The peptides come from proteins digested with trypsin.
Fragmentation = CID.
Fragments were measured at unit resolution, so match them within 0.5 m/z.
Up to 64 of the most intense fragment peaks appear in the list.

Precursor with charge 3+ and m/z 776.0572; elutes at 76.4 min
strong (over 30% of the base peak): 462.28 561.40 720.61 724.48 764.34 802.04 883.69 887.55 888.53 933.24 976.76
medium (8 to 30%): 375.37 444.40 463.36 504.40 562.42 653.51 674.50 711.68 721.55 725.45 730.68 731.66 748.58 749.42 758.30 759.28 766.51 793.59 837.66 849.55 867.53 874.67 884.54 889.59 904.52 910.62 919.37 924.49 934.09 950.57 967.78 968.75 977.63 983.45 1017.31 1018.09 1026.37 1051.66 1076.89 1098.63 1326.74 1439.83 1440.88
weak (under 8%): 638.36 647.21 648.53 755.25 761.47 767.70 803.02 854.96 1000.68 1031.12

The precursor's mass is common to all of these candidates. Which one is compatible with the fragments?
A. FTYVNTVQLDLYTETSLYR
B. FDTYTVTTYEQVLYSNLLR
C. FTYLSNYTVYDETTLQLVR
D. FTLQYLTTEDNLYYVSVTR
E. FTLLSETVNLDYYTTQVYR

D = FTLQYLTTEDNLYYVSVTR.

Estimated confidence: 99%
Assignments:
  375.37 y(3)
  444.40 y(7)^2+ or y(4)-H2O
  462.28 y(4)
  463.36 y(4) 13C
  561.40 y(5)
  562.42 y(5) 13C
  653.51 b(5)
  720.61 b(12)^2+
  724.48 y(6)
  725.45 y(6) 13C
  730.68 y(12)^2+
  766.51 b(6)
  767.70 b(6) 13C
  802.04 b(13)^2+
  837.66 y(14)^2+
  849.55 b(7)-H2O
  867.53 b(7)
  874.67 b(14)-H2O^2+
  883.69 b(14)^2+
  887.55 y(7)
  888.53 y(7) 13C
  919.37 y(15)^2+
  933.24 b(15)^2+
  950.57 b(8)-H2O
  967.78 b(16)-H2O^2+
  976.76 b(16)^2+
  1000.68 y(8)
  1017.31 b(17)-H2O^2+
  1026.37 b(17)^2+
  1076.89 b(18)^2+
  1326.74 b(11)
  1439.83 b(12)
  1440.88 b(12) 13C